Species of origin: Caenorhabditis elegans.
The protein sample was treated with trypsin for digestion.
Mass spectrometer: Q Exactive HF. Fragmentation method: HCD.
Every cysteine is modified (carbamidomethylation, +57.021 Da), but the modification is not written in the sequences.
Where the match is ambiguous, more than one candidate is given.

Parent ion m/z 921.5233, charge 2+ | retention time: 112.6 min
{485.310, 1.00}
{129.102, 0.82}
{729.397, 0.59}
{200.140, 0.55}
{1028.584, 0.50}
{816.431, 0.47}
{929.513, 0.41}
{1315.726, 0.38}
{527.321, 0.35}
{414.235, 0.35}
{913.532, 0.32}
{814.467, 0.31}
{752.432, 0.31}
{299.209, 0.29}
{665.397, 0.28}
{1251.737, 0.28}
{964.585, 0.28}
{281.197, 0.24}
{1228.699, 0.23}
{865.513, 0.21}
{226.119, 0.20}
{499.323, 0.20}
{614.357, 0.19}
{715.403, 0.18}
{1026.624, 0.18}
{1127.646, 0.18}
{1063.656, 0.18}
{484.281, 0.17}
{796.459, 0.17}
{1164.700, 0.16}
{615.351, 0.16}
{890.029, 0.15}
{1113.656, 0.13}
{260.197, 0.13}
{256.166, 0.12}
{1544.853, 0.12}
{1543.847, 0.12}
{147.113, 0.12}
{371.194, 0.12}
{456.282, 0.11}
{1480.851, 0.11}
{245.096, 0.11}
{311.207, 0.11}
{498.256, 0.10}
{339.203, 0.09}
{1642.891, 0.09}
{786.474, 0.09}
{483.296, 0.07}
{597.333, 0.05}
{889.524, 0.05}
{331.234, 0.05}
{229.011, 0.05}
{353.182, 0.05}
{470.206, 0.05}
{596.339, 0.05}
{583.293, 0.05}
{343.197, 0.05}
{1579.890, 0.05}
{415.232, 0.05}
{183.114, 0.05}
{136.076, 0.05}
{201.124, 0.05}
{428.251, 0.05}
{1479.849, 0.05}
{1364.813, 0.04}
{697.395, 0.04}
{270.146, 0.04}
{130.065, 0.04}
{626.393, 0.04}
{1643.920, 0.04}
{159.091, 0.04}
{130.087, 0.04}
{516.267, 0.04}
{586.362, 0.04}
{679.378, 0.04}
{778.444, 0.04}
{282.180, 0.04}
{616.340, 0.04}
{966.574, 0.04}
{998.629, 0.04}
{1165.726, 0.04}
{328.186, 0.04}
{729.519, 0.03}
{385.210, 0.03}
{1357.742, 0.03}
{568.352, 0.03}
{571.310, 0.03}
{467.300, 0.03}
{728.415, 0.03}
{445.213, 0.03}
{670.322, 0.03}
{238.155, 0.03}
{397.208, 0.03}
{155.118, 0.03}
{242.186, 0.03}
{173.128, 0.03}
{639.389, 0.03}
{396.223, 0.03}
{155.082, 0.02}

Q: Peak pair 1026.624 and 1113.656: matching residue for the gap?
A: The gap amounts to 87.032; the matching residue is serine (S) at residue mass 87.032.

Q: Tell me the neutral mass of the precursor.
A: Taking the proton mass 1.00728 off the m/z and then multiplying by 2 gives 1841.032 Da.

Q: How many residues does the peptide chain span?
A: Length: 18 residues.

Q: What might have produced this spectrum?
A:
1. AKVDLSTVVLSPM[Oxidation]PGAIK (0.99)

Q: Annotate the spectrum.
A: 147.113 y(1) | 260.197 y(2) | 331.234 y(3) | 485.310 y(5) | 729.397 y(7) | 816.431 y(8) | 929.513 y(9) | 1028.584 y(10) | 1127.646 y(11) | 1228.699 y(12) | 1315.726 y(13) | 1543.847 y(15) | 200.140 b(2) | 299.209 b(3) | 414.235 b(4) | 527.321 b(5) | 614.357 b(6) | 715.403 b(7) | 814.467 b(8) | 913.532 b(9) | 1026.624 b(10) | 1113.656 b(11) | 1357.742 b(13) | 679.378 b(13)^2 | 129.102 y(1)-18 | 130.087 y(1)-17 | 242.186 y(2)-18 | 665.397 y(7)-64 | 752.432 y(8)-64 | 865.513 y(9)-64 | 964.585 y(10)-64 | 1063.656 y(11)-64 | 1164.700 y(12)-64 | 1251.737 y(13)-64 | 1364.813 y(14)-64 | 1479.849 y(15)-64 | 183.114 b(2)-17 | 281.197 b(3)-18 | 282.180 b(3)-17 | 396.223 b(4)-18 | 397.208 b(4)-17 | 596.339 b(6)-18 | 597.333 b(6)-17 | 697.395 b(7)-18 | 796.459 b(8)-18 | 499.323 a(5) | 786.474 a(8) | 998.629 a(10) | 889.524 prec-64^2 | 155.082 int PG | 173.128 int LS-28 | 201.124 int LS | 226.119 int PGA | 245.096 int PM[Oxidation] | 328.186 int VDL | 339.203 int PGAI | 343.197 int KVD | 445.213 int LSPM[Oxidation] | 456.282 int KVDL | 470.206 int PM[Oxidation]PGA | 583.293 int PM[Oxidation]PGAI | 1544.853 y(15) 13C

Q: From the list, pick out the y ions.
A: y1, y2, y3, y5, y7, y8, y9, y10, y11, y12, y13 and y15.

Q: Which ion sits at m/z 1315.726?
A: You are looking at y(13) at m/z 1315.726, which corresponds to the last 13 residues (STVVLSPMPGAIK), charge 1+.

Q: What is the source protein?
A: Propionyl-CoA carboxylase alpha chain, mitochondrial (pcca-1, Q19842), residues 650 to 667.

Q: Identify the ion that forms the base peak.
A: Ion: y(5). m/z: 485.310. Corresponds to the last 5 residues (PGAIK), charge 1+.